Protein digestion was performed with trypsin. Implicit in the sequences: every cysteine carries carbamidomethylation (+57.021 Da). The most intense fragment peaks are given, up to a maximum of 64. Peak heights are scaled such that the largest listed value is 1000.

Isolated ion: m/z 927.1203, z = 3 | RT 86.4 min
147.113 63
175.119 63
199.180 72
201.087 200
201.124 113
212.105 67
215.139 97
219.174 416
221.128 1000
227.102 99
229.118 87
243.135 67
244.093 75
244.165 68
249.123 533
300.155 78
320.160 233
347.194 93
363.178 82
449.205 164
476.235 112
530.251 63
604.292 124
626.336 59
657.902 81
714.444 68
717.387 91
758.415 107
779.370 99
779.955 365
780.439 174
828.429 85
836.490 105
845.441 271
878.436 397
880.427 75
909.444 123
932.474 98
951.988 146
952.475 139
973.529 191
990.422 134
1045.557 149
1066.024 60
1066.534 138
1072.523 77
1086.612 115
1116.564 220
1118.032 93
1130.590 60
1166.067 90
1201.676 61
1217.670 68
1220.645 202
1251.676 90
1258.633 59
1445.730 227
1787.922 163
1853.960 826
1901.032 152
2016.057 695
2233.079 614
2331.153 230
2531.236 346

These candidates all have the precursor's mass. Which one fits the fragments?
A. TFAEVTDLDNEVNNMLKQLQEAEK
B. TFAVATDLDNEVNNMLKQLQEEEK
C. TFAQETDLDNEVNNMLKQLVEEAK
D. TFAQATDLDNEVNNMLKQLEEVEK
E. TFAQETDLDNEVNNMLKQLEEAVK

A
Counting the matched b and y ions gives 19 for A, 4 for B, 7 for C, 4 for D and 5 for E.

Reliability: 0.99
Assignments:
m/z 147.113: y1+
m/z 347.194: y3+
m/z 476.235: y4+
m/z 604.292: y5+
m/z 717.387: y6+
m/z 845.441: y7+
m/z 973.529: y8+
m/z 1086.612: y9+
m/z 1217.670: y10+
m/z 1445.730: y12+
m/z 1787.922: y15+
m/z 1066.024: y18++
m/z 1116.564: y19++
m/z 2331.153: y20+
m/z 1166.067: y20++
m/z 2531.236: y22+
m/z 249.123: b2+
m/z 320.160: b3+
m/z 449.205: b4+
m/z 828.429: y14-H2O++
m/z 530.251: b5-H2O+
m/z 221.128: a2+
m/z 300.155: internal-AEV
m/z 1066.534: y18++ isotope